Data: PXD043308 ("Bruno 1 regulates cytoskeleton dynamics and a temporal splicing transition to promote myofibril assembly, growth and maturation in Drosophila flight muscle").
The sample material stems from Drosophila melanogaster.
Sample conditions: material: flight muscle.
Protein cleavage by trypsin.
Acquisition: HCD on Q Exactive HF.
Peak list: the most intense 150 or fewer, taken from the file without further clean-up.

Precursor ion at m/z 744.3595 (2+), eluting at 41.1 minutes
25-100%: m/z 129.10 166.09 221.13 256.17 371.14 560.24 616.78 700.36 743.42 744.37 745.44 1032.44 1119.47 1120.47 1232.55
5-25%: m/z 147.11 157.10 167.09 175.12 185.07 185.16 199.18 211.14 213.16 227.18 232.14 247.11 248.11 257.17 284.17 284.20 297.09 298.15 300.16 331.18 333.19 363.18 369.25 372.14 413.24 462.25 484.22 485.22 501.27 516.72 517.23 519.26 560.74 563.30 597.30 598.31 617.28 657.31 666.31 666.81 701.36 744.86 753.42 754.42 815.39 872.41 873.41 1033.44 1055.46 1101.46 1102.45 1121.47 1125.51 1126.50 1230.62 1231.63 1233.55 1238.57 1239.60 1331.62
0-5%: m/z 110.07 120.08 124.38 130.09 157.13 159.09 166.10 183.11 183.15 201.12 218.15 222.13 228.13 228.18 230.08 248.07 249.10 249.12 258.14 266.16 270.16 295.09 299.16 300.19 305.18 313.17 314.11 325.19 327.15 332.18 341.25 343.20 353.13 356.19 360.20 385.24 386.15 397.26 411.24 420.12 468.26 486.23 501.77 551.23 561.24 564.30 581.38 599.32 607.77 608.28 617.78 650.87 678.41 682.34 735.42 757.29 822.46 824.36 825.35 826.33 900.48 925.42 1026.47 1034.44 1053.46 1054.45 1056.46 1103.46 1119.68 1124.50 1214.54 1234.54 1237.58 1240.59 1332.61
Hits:
1. GVVISC(+57.02)GDHTVMGR [0.99]
Formula: C60H102N20O20S2
Theoretical neutral mass: 1486.7021 Da
Matched intensity: 51%
Cleavages seen: 12 of 13
Measured neutral mass: 1486.704 Da
Stretches of unproven order: G1-V2
Peak annotations: 1119.47: y10, 256.17: b3, 700.36: y6, 1120.47: y10 13C, 1232.55: y11, 129.10: a2, 1032.44: y9, 560.24: y10++, 616.78: y11++, 872.41: y8, 157.10: b2, 666.31: y12++, 363.18: y3, 1233.55: y11 13C, 563.30: y5, 185.16: int. VI-CO, 1033.44: y9 13C, 617.28: y11++ 13C, 560.74: y10++ 13C, 232.14: y2, 516.72: y9++, 462.25: y4, 666.81: y12++ 13C, 1101.46: y10-H2O, 701.36: y6 13C, 175.12: y1, 873.41: y8 13C, 1331.62: y12, 257.17: b3 13C, 815.39: y7, 1102.45: y10-NH3, 1238.57: b12-H2O, 1121.47: y10 13C2, 369.25: b4, 657.31: b13++, 213.16: int. VI, 551.23: y10-H2O++, 201.12: int. IS, 607.77: y11-H2O++, 341.25: a4, 1214.54: y11-H2O, 1026.47: b10, 1034.44: y9 13C2, 564.30: y5 13C, 608.28: y11-H2O++ 13C, 1332.61: y12 13C, 110.07: Imm-H, 183.11: int. IS-H2O, 925.42: b9, 561.24: y10++ 13C2, 1234.54: y11 13C2, 300.19: int. VIS, 248.07: int. SC(+57.02), 420.12: int. SC(+57.02)GD, 1103.46: y10-NH3 13C, 682.34: y6-H2O